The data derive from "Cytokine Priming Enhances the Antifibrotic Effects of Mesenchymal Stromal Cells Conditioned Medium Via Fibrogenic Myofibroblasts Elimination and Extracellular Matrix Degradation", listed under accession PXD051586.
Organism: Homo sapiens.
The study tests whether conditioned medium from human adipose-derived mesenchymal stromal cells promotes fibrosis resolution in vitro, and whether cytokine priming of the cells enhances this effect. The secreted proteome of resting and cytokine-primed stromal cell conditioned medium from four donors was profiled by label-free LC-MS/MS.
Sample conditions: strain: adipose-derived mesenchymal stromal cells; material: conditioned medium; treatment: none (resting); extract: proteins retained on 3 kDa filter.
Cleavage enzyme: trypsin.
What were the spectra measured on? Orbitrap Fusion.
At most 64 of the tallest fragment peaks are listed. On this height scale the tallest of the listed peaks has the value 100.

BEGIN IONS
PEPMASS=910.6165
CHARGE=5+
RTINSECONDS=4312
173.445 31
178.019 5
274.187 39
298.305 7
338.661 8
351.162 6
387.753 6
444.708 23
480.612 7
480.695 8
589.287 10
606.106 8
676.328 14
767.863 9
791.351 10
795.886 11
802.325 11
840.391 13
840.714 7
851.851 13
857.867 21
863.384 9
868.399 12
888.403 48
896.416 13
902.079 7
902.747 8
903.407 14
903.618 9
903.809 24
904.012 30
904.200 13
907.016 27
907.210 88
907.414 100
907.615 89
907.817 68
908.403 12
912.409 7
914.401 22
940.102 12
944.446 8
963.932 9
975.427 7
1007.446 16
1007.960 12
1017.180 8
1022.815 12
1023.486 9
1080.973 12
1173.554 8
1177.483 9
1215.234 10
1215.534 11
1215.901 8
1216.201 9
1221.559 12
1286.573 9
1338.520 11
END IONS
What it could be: {"QQTQHAVEGDC[Carboxymethyl]DIHVLKQDGQFSVLFTKC[Carboxymethyl]DSSPDSAEDVR": "90%"}
Molecular formula: C190H294N54O72S2
Calculated mass: 4548.0445 Da
Error: +0.3 ppm
Matched intensity: 66%
Bond coverage: 15 of 39
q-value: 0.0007
Species: Bos taurus
Observed mass: 4548.046 Da
Order taken from the database: Q1-I13, H14-D19, G20-Q21, F26-K28, D30-S31, A36-D38, V39-R40
Peak identities:
- 274.187: y2
- 338.661: y6(2+)
- 444.708: y8(2+)
- 589.287: y5
- 676.328: y6
- 791.351: y7
- 802.325: b14-NH3(2+)
- 851.851: b15-NH3(2+)
- 857.867: y15(2+)
- 888.403: y8
- 907.016: precursor-H2O(5+)
- 907.210: precursor-NH3(5+)
- 907.414: precursor-NH3(5+)+i
- 907.615: precursor-NH3(5+)+2i
- 907.817: precursor-NH3(5+)+3i
- 908.403: b16-NH3(2+)
- 914.401: y16(2+)
- 963.932: y17(2+)
- 975.427: y9
- 1007.446: y18(2+)
- 1022.815: y27(3+)
- 1080.973: y19(2+)
- 1173.554: y21(2+)
- 1177.483: y11
- 1286.573: y23-NH3(2+)
- 1338.520: y12